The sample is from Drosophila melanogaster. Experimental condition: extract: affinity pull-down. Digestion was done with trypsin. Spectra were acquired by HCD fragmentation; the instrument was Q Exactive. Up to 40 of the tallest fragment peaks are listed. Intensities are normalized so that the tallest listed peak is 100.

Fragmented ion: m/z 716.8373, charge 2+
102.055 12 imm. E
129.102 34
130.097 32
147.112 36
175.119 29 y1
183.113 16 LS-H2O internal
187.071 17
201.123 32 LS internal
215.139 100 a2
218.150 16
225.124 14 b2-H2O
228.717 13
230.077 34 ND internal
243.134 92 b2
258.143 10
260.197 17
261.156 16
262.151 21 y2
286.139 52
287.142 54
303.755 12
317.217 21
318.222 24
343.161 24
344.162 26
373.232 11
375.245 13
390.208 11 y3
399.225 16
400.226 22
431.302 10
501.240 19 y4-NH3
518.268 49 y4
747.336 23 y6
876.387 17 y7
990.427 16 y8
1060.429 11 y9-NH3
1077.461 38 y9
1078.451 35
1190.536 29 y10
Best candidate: IELSNENDQQSR
How sure: 0.99
PTMs: none | Elemental formula: C56H93N19O25 | Monoisotopic mass: 1431.6590 Da | Error: +0.7 ppm | Matched intensity: 52% | Organism: Drosophila melanogaster | Order not shown by the fragments: I1-E2, N7-D8